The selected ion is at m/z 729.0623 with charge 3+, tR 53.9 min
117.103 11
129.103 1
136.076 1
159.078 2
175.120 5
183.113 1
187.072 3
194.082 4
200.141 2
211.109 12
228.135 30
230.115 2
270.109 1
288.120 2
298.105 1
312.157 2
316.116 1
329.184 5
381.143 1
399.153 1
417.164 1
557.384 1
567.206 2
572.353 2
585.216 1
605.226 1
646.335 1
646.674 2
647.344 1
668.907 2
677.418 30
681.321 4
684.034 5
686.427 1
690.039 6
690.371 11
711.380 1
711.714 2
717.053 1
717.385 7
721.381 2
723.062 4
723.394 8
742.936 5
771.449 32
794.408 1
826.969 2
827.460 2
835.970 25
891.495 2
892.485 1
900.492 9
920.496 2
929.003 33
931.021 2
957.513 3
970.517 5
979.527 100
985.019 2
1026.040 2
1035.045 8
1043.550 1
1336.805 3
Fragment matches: 979.53 [y18(2+)], 929.00 [y17(2+)], 771.45 [y14(2+)], 228.14 [b2], 677.42 [y12(2+)], 835.97 [y15(2+)], 211.11 [b2-NH3], 900.49 [y16(2+)], 1035.05 [y19-NH3(2+)], 723.39 [prec-NH3(3+)], 329.18 [b3], 175.12 [y1], 742.94 [y13(2+)], 970.52 [y18-H2O(2+)], 723.06 [prec-H2O(3+)], 1336.81 [y12-NH3], 187.07 [internal GE], 288.12 [internal TGE], 827.46 [y15-NH3(2+)], 200.14 [a2], 826.97 [y15-H2O(2+)], 572.35 [y10(2+)], 668.91 [y12-NH3(2+)], 159.08 [internal TG], 230.12 [internal QT], 891.50 [y16-H2O(2+)], 920.50 [y17-NH3(2+)], 312.16 [b3-NH3], 417.16 [internal TGEE], 557.38 [y5], 316.12 [internal GEE], 298.11 [internal GEE-H2O], 1043.55 [y19(2+)], 686.43 [y6], 270.11 [internal TGE-H2O]
Candidate: VQTGEEGMPLSTIREVAVLR
ID confidence: near certain, 99%
Bonds covered: 12 of 19
Protein: Cyclin-dependent kinase 6 (CDK6, Q00534)
Location: 47-66
Taxon: Homo sapiens

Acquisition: Sample organism: Homo sapiens. Digestion enzyme: trypsin. Dissociation method: HCD.